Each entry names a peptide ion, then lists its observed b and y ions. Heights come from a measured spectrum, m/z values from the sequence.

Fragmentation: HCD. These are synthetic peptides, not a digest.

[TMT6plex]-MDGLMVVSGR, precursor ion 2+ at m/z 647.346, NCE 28
175.119 28 y1+
232.140 5 y2+
319.172 9 y3+
361.211 29 b1+
418.241 7 y4+
476.238 100 b2+
517.309 6 y5+
533.259 4 b3+
777.384 30 b5+
818.455 81 y8+
876.452 36 b6+
933.482 23 y9+
975.520 25 b7+
1062.552 7 b8+

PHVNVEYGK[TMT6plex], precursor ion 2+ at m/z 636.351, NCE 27
235.119 100 b2+
334.187 26 b3+
376.276 11 y1+
433.297 29 y2+
448.230 11 b4+
519.295 5 y7++
547.299 25 b5+
587.825 48 y8++
596.361 22 y3+
676.341 14 b6+
725.403 44 y4+
824.472 18 y5+
839.405 5 b7+
938.514 45 y6+
1037.583 45 y7+

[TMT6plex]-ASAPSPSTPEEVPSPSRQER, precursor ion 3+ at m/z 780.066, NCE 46
175.119 34 y1+
301.207 34 b1+
304.162 4 y2+
386.707 4 y6++
388.239 66 b2+
430.223 2 y7++
432.220 9 y3+
459.276 100 b3+
478.749 14 y8++
528.283 12 y9++
556.329 9 b4+
588.321 2 y4+
592.805 4 y10++
643.361 73 b5+
657.326 2 y11++
705.852 4 y12++
756.376 4 y13++
772.406 4 y6+
827.446 10 b7+
848.418 3 y15++
928.494 8 b8+
940.461 13 y17++
956.491 9 y8+
1055.559 2 y9+

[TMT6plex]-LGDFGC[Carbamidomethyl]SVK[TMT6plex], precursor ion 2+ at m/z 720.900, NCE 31
343.254 26 b1+
376.276 31 y1+
400.276 7 b2+
475.344 9 y2+
515.303 100 b3+
562.376 11 y3+
662.371 11 b4+
719.393 9 b5+
722.407 9 y4+
779.428 23 y5+
879.423 8 b6+
926.497 92 y6+
966.455 13 b7+
1041.524 8 y7+
1065.524 21 b8+
1098.545 44 y8+

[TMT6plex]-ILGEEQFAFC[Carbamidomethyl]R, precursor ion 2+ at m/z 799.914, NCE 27
175.119 28 y1+
335.150 7 y2+
343.254 100 b1+
456.338 55 b2+
482.218 7 y3+
513.360 11 b3+
553.255 10 y4+
642.402 26 b4+
700.324 9 y5+
771.445 32 b5+
828.382 20 y6+
899.504 22 b6+
957.425 19 y7+
1046.572 15 b7+
1086.467 4 y8+
1117.609 23 b8+
1143.489 37 y9+
1256.573 51 y10+
1264.677 12 b9+

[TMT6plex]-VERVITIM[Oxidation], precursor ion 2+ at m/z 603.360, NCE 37
166.053 52 y1+
279.137 17 y2+
329.239 16 b1+
357.229 15 b4++
380.185 2 y3+
413.771 23 b5++
458.281 20 b2+
464.295 100 b6++
520.837 77 b7++
614.382 7 b3+
713.451 7 b4+
748.439 4 y6+
826.535 10 b5+
877.481 5 y7+
927.582 33 b6+
1040.667 6 b7+